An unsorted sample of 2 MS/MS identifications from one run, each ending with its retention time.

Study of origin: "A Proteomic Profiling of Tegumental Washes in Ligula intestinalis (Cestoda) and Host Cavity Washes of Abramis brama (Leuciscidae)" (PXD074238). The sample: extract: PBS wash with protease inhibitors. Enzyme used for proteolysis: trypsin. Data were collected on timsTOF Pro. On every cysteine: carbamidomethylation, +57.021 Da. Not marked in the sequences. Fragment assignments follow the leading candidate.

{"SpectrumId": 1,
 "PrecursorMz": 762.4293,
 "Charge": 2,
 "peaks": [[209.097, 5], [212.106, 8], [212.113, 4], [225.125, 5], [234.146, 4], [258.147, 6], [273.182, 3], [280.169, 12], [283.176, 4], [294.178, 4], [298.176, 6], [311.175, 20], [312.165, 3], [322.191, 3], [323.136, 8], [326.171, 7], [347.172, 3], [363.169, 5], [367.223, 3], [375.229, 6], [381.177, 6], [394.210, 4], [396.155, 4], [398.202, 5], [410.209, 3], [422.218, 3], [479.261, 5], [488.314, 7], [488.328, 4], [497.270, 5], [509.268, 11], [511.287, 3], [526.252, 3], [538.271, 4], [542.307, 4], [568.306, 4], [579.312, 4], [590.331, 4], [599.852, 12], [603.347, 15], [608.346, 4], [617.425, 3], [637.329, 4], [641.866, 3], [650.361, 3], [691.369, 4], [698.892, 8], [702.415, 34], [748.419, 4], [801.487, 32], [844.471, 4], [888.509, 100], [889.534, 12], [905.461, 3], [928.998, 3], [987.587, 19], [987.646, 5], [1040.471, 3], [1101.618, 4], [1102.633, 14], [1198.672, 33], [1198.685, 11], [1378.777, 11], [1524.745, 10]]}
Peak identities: 225.125 b2, 298.176 a3, 326.171 b3, 375.229 y3, 398.202 int. PNVS, 488.314 y4, 497.270 int. PNVSV, 542.307 y10-H2O++, 599.852 y11++, 603.347 y5, 641.866 y12-NH3++, 650.361 y12++, 698.892 y13++, 702.415 y6, 801.487 y7, 888.509 y8, 987.587 y9, 1101.618 y10, 1198.685 y11, 1378.777 y13-H2O
Candidate peptides:
#1 (+27.99)-VPTPNVSVVDLTVR (prob. 85%)
#2 something else (prob. 15%)
RT: 62.6 min

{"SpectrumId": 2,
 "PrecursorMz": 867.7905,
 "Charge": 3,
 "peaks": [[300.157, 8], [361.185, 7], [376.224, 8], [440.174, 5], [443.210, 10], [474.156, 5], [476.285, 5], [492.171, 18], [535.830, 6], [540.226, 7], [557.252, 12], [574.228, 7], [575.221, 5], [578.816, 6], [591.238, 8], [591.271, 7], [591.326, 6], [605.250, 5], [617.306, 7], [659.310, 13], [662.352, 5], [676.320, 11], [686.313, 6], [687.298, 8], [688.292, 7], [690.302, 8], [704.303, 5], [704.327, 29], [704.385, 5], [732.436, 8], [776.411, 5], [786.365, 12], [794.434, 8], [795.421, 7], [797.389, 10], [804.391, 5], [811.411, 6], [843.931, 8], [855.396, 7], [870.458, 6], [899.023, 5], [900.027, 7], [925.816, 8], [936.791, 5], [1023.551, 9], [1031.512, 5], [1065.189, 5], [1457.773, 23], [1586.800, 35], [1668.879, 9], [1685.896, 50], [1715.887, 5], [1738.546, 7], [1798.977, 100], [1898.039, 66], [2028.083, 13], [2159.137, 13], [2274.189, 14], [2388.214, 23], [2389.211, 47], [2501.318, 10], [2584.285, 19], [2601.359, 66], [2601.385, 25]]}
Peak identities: 300.157 int. EGL, 361.185 int. NFV, 376.224 y3, 443.210 b4, 492.171 int. N(+0.98)DNF, 540.226 b5-NH3, 557.252 b5, 578.816 y11++, 686.313 b6-H2O, 687.298 b6-NH3, 704.327 b6, 732.436 y7, 786.365 b7-NH3, 1457.773 y14, 1586.800 y15, 1668.879 y16-NH3, 1685.896 y16, 1715.887 b16-NH3, 1798.977 y17, 1898.039 y18, 2028.083 y19-NH3, 2159.137 y20, 2274.189 y21, 2389.211 y22, 2601.359 precursor
Candidate peptides:
#1 VIN(+0.98)DNFVIVEGLMSTVHAITATQK (prob. 90%)
RT: 84.2 min